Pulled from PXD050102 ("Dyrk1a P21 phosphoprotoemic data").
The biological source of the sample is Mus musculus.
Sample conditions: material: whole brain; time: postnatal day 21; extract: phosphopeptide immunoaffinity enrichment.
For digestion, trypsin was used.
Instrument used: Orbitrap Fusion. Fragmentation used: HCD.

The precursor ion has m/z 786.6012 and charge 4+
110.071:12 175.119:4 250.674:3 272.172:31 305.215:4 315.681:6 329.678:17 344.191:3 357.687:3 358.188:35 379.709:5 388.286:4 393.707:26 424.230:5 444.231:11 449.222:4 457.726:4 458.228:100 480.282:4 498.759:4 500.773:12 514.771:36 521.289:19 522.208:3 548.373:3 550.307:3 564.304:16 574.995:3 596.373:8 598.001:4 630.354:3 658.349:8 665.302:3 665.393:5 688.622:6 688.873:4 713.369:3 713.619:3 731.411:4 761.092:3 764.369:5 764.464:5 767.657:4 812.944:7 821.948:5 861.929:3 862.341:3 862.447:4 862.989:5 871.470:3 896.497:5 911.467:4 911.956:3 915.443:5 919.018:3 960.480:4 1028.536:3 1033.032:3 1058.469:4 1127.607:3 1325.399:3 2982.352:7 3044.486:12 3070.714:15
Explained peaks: y1 +R = 175.119; y2 +P = 272.172; b2 +(tmtpro)-TD = 521.289; b3 +H = 658.349; b3++ = 329.678; b4++ +G = 358.188; b5++ +A = 393.707; b6 +E = 915.443; b6++ = 458.228; b7 +I = 1028.536; b7++ = 514.771; b8 +V = 1127.607; b8++ = 564.304; b10+++ +YK(tmtpro) = 574.995; y4-H3PO4 = 522.208; b6-H2O++ = 449.222; b11-H3PO4++ = 896.497; a3 = 630.354; internal-YK(tmtpro) = 596.373; Imm-H = 110.071; tag ion = 305.215
Proposed peptides: {"(tmtpro)-TDHGAEIVYK(tmtpro)S(ph)PVVS(ph)GDT(ph)S(ph)PR": "95%"}
Chemical formula: C111[13C]14H205N29[15N]4O52P4
Calculated monoisotopic mass: 3142.3713 Da
Explained intensity: 63%
Backbone bonds with an ion: 10 of 20
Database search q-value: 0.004
Protein match: Microtubule-associated protein tau (Mapt, P10637)
Observed mass: 3142.376 Da